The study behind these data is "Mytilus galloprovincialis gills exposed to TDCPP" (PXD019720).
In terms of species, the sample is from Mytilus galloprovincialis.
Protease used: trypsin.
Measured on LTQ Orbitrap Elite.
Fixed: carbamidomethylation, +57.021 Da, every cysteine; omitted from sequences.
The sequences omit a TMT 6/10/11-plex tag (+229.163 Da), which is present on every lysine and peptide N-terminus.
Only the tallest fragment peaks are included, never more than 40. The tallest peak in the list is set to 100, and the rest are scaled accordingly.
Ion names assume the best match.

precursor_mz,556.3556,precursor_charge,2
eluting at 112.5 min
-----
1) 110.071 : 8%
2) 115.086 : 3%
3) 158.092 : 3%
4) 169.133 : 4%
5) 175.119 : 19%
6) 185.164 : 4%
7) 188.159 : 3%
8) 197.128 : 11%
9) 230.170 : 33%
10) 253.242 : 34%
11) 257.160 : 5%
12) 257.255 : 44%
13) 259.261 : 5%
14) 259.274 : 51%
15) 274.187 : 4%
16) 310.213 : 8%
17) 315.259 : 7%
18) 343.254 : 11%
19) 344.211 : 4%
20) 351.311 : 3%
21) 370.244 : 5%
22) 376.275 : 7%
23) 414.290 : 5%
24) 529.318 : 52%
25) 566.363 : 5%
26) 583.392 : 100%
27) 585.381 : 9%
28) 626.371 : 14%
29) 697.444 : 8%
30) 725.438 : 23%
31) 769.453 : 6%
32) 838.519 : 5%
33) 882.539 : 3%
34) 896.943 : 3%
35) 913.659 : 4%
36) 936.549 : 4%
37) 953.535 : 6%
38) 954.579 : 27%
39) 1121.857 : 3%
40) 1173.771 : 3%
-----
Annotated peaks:
  175.119 y1
  274.187 y2
  583.392 y5
  769.453 y7
  343.254 b1
  414.290 b2
  529.318 b3
  626.371 b4
  725.438 b5
  838.519 b6
  158.092 y1-17
  257.160 y2-17
  370.244 y3-17
  566.363 y5-17
  315.259 a1
  697.444 a5
  169.133 int PV-28
  197.128 int PV
  310.213 int PVL
  230.170 tag ion
Top hit: LADPVLVR
Match confidence: 0.99
Modifications: only the fixed ones
Formula: C48[13C]4H91N12[15N]O13
Precursor error: +0.2 ppm
Share of listed intensity explained: 59%
Cleavages seen: 7 of 7
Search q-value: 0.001
Source protein: Protein kinase C and casein kinase substrate in neurons protein (MGAL_10B024475, A0A8B6CA66)
Protein positions: 518-525
Taxon: Mytilus galloprovincialis
Order not shown by the fragments: none